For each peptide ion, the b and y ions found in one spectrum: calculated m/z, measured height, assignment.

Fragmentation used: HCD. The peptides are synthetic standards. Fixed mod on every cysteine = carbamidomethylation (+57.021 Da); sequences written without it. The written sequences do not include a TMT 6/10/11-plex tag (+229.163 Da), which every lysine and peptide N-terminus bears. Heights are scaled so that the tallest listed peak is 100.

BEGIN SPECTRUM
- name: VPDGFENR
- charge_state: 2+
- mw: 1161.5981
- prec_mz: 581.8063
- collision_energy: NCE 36
175.119 | 21 = y1
289.162 | 36 = y2
329.239 | 86 = b1
417.691 | 5 = y7 2+
541.318 | 42 = b3
598.340 | 9 = b4
622.294 | 100 = y5
737.321 | 22 = y6
745.408 | 12 = b5
834.374 | 91 = y7
874.451 | 14 = b6
END SPECTRUM

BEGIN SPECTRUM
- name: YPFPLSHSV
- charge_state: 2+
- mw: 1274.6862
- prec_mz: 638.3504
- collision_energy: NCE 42
118.086 | 2 = y1
205.118 | 5 = y2
342.177 | 18 = y3
393.234 | 95 = b1
429.209 | 5 = y4
490.286 | 17 = b2
542.293 | 2 = y5
579.811 | 1 = b8 2+
637.355 | 100 = b3
639.346 | 4 = y6
734.407 | 3 = b4
847.492 | 16 = b5
934.524 | 12 = b6
END SPECTRUM

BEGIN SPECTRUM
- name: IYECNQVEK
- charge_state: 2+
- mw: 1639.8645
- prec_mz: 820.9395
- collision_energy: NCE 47
343.254 | 100 = b1
376.276 | 44 = y1
505.318 | 28 = y2
506.318 | 44 = b2
604.387 | 12 = y3
635.360 | 33 = b3
732.445 | 2 = y4
795.391 | 11 = b4
909.434 | 12 = b5
1037.492 | 6 = b6
END SPECTRUM

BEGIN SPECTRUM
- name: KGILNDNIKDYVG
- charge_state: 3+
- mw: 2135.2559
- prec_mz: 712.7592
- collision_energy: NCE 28
294.218 | 5 = b1 2+
322.728 | 5 = b2 2+
379.270 | 30 = b3 2+
435.812 | 30 = b4 2+
492.834 | 20 = b5 2+
550.347 | 100 = b6 2+
607.369 | 32 = b7 2+
663.911 | 27 = b8 2+
757.534 | 5 = b3
810.456 | 18 = y5
842.540 | 2 = b9 2+
870.618 | 2 = b4
900.053 | 5 = b10 2+
923.540 | 5 = y6
981.585 | 7 = b11 2+
1037.583 | 20 = y7
1152.610 | 5 = y8
1266.653 | 7 = y9
1379.737 | 2 = y10
END SPECTRUM

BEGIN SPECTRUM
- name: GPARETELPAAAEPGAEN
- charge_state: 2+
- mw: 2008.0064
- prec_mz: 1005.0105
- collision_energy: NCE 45
133.061 | 55 = y1
262.103 | 16 = y2
287.192 | 50 = b1
333.140 | 6 = y3
384.244 | 8 = b2
390.162 | 7 = y4
455.282 | 29 = b3
487.215 | 41 = y5
590.830 | 94 = b9 2+
611.383 | 13 = b4
626.348 | 100 = b10 2+
661.867 | 47 = b11 2+
697.385 | 7 = b12 2+
740.425 | 7 = b5
761.907 | 3 = b13 2+
841.473 | 6 = b6
970.516 | 46 = b7
1083.600 | 17 = b8
1180.652 | 2 = b9
1251.689 | 6 = b10
1322.727 | 4 = b11
1393.764 | 2 = b12
END SPECTRUM

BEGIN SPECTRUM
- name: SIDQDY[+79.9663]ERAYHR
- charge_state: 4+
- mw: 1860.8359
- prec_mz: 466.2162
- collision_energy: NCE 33
175.119 | 39 = y1
312.178 | 15 = y2
317.202 | 59 = b1
351.693 | 21 = y5 2+
416.215 | 29 = y6 2+
430.286 | 89 = b2
475.241 | 9 = y3
537.729 | 76 = y7 2+
545.313 | 69 = b3
595.243 | 100 = y8 2+
659.272 | 7 = y9 2+
716.786 | 11 = y10 2+
END SPECTRUM

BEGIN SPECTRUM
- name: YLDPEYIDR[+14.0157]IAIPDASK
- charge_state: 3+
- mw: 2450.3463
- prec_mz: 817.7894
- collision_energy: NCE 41
325.190 | 2 = y4 2+
373.716 | 4 = y5 2+
376.276 | 27 = y1
393.234 | 63 = b1
463.308 | 16 = y2
506.318 | 20 = b2
534.345 | 55 = y3
607.377 | 15 = y9 2+
621.345 | 100 = b3
649.372 | 8 = y4
704.869 | 1 = b9 2+
718.397 | 2 = b4
746.425 | 46 = y5
761.411 | 2 = b10 2+
796.930 | 1 = b11 2+
802.964 | 2 = y12 2+
847.440 | 16 = b5
859.509 | 6 = y6
916.012 | 12 = y14 2+
930.546 | 6 = y7
959.512 | 2 = b14 2+
973.525 | 3 = y15 2+
1010.503 | 7 = b6
1043.630 | 3 = y8
1123.587 | 2 = b7
1238.614 | 4 = b8
END SPECTRUM

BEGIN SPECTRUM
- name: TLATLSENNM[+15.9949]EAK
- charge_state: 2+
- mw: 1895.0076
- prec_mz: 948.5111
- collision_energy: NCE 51
331.218 | 100 = b1
376.276 | 22 = y1
444.302 | 60 = b2
447.313 | 14 = y2
515.339 | 57 = b3
576.355 | 6 = y3
616.387 | 32 = b4
729.471 | 7 = b5
816.503 | 5 = b6
945.545 | 2 = b7
END SPECTRUM

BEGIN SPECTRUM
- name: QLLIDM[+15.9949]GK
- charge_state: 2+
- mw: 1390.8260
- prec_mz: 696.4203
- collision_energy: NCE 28
358.229 | 100 = b1
376.276 | 14 = y1
433.297 | 31 = y2
471.313 | 84 = b2
580.333 | 21 = y3
584.397 | 88 = b3
695.360 | 12 = y4
697.481 | 39 = b4
808.444 | 11 = y5
812.508 | 79 = b5
921.528 | 10 = y6
1016.565 | 3 = b7
1034.612 | 10 = y7
END SPECTRUM

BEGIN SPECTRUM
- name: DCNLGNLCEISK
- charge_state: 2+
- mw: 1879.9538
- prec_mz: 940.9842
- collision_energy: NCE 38
345.197 | 100 = b1
376.276 | 78 = y1
463.308 | 86 = y2
505.228 | 22 = b2
576.392 | 38 = y3
619.271 | 64 = b3
705.434 | 16 = y4
732.355 | 39 = b4
789.376 | 30 = b5
865.465 | 40 = y5
903.419 | 53 = b6
978.549 | 16 = y6
1016.503 | 22 = b7
1092.592 | 14 = y7
1149.614 | 29 = y8
1176.534 | 9 = b8
1262.698 | 7 = y9
1305.577 | 25 = b9
1536.771 | 7 = y11
END SPECTRUM

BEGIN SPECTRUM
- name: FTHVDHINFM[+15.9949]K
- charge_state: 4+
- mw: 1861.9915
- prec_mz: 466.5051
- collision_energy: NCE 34
262.159 | 3 = y2 2+
308.176 | 16 = b3 2+
322.838 | 5 = b6 3+
335.693 | 8 = y3 2+
357.710 | 3 = b4 2+
360.533 | 3 = b7 3+
376.276 | 75 = y1
377.239 | 7 = b1
383.869 | 5 = y7 3+
398.547 | 34 = b8 3+
415.224 | 25 = b5 2+
447.570 | 2 = b9 3+
478.286 | 21 = b2
483.753 | 100 = b6 2+
517.786 | 3 = y6 2+
523.311 | 24 = y2
540.295 | 17 = b7 2+
575.300 | 3 = y7 2+
597.317 | 35 = b8 2+
615.345 | 18 = b3
624.834 | 2 = y8 2+
670.380 | 11 = y3
670.851 | 4 = b9 2+
714.414 | 12 = b4
784.422 | 3 = y4
829.441 | 34 = b5
897.507 | 1 = y5
966.500 | 2 = b6
END SPECTRUM

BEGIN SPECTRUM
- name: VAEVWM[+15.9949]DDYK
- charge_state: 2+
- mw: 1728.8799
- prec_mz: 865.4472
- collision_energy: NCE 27
329.239 | 50 = b1
376.276 | 20 = y1
400.276 | 24 = b2
529.318 | 44 = b3
539.339 | 100 = y2
628.387 | 51 = b4
654.366 | 44 = y3
769.393 | 14 = y4
814.466 | 21 = b5
916.428 | 9 = y5
961.501 | 5 = b6
1076.528 | 16 = b7
1102.508 | 17 = y6
1191.555 | 27 = b8
1201.576 | 8 = y7
1330.619 | 6 = y8
1354.619 | 3 = b9
1401.656 | 11 = y9
END SPECTRUM

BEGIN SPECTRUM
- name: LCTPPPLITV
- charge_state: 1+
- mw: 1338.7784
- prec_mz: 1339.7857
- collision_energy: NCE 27
343.254 | 3 = b1
503.285 | 8 = b2
542.355 | 2 = y5
604.333 | 54 = b3
639.408 | 12 = y6
701.385 | 4 = b4
736.460 | 100 = y7
798.438 | 2 = b5
837.508 | 5 = y8
997.539 | 1 = y9
1008.575 | 11 = b7
1121.659 | 30 = b8
1222.707 | 10 = b9
END SPECTRUM

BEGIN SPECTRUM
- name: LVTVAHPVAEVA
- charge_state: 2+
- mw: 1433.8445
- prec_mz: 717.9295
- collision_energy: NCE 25
343.254 | 2 = b1
397.214 | 9 = y8 2+
425.771 | 18 = b6 2+
442.323 | 2 = b2
474.297 | 6 = b7 2+
497.272 | 1 = y10 2+
523.832 | 37 = b8 2+
543.370 | 1 = b3
559.350 | 34 = b9 2+
585.324 | 19 = y6
623.871 | 100 = b10 2+
642.439 | 3 = b4
673.406 | 93 = b11 2+
713.476 | 17 = b5
722.383 | 2 = y7
793.420 | 1 = y8
850.535 | 27 = b6
END SPECTRUM